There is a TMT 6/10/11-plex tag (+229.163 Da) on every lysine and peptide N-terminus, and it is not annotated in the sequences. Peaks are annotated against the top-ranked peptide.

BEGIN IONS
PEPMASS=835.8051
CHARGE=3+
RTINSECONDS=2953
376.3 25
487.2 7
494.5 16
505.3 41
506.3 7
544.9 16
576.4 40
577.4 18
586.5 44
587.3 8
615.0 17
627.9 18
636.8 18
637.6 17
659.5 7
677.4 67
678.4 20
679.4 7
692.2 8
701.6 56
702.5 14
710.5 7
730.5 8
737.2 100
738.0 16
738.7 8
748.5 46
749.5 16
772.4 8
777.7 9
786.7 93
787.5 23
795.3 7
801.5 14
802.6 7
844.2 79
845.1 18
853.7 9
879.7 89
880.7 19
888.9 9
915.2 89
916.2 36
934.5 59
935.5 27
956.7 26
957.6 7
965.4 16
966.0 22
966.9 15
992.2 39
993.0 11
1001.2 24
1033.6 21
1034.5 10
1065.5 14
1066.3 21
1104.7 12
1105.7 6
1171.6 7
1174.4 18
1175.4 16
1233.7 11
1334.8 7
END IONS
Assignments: y(1) 376.3, y(2) 505.3, y(3) 576.4, y(4) 677.4, y(5) 748.5, y(7) 934.5, y(8) 1033.6, y(9) 1104.7, y(10) 1233.7, y(11) 1334.8, b(5)^2 494.5, b(6)^2 544.9, b(7) 1171.6, b(7)^2 586.5, b(8)^2 636.8, b(9)^2 701.6, b(10)^2 737.2, b(11)^2 786.7, b(12)^2 844.2, b(13)^2 879.7, b(14)^2 915.2, b(16)^2 1001.2, b(17)^2 1065.5, y(2)-H2O 487.2, b(11)-H2O^2 777.7, b(15)-H2O^2 956.7, b(16)-H2O^2 992.2, b(3) or y(6)-H2O 801.5, y(2) M+1 506.3, y(3) M+1 577.4, y(4) M+1 678.4, y(5) M+1 749.5, y(7) M+1 935.5, y(8) M+1 1034.5, y(9) M+1 1105.7
Assignment: TLKGETT(-h2o)TEAVDAATAEK 65%; else TLKGET(-h2o)TTEAVDAATAEK 10%; else TLKGETTT(-h2o)EAVDAATAEK 10%; else anything else 15%
Source protein: Immunoglobulin G-binding protein G (spg, P06654)

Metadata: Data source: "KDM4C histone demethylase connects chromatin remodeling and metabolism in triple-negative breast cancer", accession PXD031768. The origin of the sample is Homo sapiens. The sample: extract: KDM4C chromatin immunoprecipitation (RIME). Digestion was done with trypsin. Precursors were fragmented using CID; instrument: LTQ Orbitrap Velos. Expect fragment mass errors of up to 0.5 m/z.